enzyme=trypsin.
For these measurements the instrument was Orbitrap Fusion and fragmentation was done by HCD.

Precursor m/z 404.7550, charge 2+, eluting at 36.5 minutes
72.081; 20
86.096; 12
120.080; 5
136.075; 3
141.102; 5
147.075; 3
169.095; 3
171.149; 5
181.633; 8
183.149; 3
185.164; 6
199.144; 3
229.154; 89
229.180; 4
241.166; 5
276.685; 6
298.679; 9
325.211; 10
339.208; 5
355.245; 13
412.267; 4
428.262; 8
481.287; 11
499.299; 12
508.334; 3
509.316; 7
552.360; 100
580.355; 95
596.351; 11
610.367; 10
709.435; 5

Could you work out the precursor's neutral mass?
807.495 Da; that is (m/z − 1.00728) times 2.

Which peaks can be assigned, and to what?
y2: 229.15
y6: 610.37
y7: 709.44
b2: 199.14
b3: 355.25
b4: 412.27
b5: 509.32
b6: 580.36
b7(2+): 339.21
a2: 171.15
a6: 552.36
int. PA-CO: 141.10
int. PA: 169.10
immonium V: 72.08
immonium L/I: 86.10

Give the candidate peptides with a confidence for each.
VVRGPAPL
Confidence in the match: 99%

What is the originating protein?
Cytochrome b6-f complex iron-sulfur subunit, chloroplastic (petC, Q9ZR03), residues 188 to 195 (other genes whose proteins hold it: 1).

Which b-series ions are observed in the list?
b2, b3, b4, b5, b6 and b7.

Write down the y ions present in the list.
y2, y6 and y7.